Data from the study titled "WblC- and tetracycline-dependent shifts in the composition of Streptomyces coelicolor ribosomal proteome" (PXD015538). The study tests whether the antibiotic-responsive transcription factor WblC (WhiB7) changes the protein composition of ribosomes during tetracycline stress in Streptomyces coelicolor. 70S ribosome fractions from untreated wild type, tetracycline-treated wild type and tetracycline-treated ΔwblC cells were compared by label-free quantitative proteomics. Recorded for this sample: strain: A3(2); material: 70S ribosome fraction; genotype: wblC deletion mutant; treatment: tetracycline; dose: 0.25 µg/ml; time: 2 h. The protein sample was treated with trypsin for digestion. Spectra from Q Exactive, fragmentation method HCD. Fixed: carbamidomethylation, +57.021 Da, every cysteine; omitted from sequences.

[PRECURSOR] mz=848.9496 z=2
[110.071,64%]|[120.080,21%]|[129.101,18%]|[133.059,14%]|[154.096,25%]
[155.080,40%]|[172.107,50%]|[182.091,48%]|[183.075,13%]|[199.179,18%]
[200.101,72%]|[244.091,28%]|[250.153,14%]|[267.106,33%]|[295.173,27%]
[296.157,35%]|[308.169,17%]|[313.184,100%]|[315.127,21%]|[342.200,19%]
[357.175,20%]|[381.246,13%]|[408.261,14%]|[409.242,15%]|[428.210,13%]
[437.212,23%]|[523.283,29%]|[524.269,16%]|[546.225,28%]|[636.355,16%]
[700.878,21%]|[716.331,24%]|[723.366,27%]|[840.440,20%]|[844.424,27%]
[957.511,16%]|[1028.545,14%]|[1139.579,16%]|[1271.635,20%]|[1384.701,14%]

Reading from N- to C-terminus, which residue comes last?
Glycine, written G.

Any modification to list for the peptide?
Nope.

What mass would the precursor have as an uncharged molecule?
1695.885 Da, which is the difference m/z − 1.00728 multiplied by 2.

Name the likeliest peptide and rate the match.
QALLDQALKGLHEFGG, confident

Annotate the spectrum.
[(133.059, "y2"), (546.225, "y5"), (716.331, "y7"), (844.424, "y8"), (957.511, "y9"), (1028.545, "y10"), (1271.635, "y12"), (1384.701, "y13"), (200.101, "b2"), (313.184, "b3"), (1139.579, "y11-17"), (182.091, "b2-18"), (183.075, "b2-17"), (295.173, "b3-18"), (296.157, "b3-17"), (408.261, "b4-18"), (409.242, "b4-17"), (523.283, "b5-18"), (524.269, "b5-17"), (723.366, "b7-17"), (636.355, "b12-17^2"), (700.878, "b13-17^2"), (172.107, "a2"), (840.440, "parent-17^2"), (244.091, "int. DQ"), (267.106, "int. HE"), (308.169, "int. GLH"), (315.127, "int. DQA"), (342.200, "int. LLD"), (357.175, "int. LDQ"), (428.210, "int. LDQA"), (437.212, "int. GLHE"), (110.071, "Imm-H"), (120.080, "Imm-F")]

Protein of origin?
Uncharacterized protein (SCO1512, Q9L295), residues 31 to 46.

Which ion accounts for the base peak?
The ion at m/z 313.184 is b3, corresponding to the first 3 residues (QAL), charge 1+.

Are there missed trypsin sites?
The count is 1, after K9.

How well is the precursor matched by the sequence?
From the calculated m/z, 848.9545, an error of -5.8 ppm follows.